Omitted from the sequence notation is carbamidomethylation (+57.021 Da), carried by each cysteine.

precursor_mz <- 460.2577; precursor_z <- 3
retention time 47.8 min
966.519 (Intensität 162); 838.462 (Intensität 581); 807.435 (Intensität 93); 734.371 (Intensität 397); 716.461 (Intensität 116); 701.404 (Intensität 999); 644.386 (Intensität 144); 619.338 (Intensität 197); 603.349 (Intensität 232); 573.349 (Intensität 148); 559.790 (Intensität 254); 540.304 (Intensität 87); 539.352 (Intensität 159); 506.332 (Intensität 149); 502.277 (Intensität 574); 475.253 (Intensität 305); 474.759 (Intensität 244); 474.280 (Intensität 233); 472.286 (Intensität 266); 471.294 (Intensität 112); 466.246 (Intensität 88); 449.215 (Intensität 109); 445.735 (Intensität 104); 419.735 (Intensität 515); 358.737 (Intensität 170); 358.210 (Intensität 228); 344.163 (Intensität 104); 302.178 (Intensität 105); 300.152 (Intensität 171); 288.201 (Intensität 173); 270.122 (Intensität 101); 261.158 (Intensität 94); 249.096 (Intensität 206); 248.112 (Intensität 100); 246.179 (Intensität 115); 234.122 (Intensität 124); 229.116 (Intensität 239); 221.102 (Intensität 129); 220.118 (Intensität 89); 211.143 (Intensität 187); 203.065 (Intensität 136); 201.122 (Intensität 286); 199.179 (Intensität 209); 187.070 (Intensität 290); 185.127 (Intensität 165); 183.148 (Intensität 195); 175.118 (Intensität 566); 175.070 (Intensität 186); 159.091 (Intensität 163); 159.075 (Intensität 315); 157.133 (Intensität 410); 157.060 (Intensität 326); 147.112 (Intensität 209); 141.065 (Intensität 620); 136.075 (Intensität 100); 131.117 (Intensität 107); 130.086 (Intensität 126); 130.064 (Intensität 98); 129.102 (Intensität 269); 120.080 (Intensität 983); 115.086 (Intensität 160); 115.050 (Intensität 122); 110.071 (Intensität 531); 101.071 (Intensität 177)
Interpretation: ADLLQHGAVWLR [99%]
PTMs: none
Calculated mass: 1377.7517 Da
Precursor error: -0.3 ppm
Share of listed intensity explained: 36%
Organism: Phaeodactylum tricornutum
Neutral mass: 1377.751 Da
Order not fixed by the main ion series: A1-D2
Peaks accounted for: 701.404: y6; 838.462: y7; 175.118: y1; 110.071: immonium H; 419.735: y7²⁺; 159.075: a2; 475.253: y8-NH3²⁺; 187.070: b2; 474.280: y3; 101.071: immonium Q; 288.201: y2; 300.152: b3; 159.091: immonium W; 966.519: y8; 573.349: y4; 644.386: y5; 540.304: y9²⁺

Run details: Organism: Phaeodactylum tricornutum. Conditions of this sample: material: cells. Enzyme: trypsin. Tandem mass spectra were obtained on Q Exactive Plus.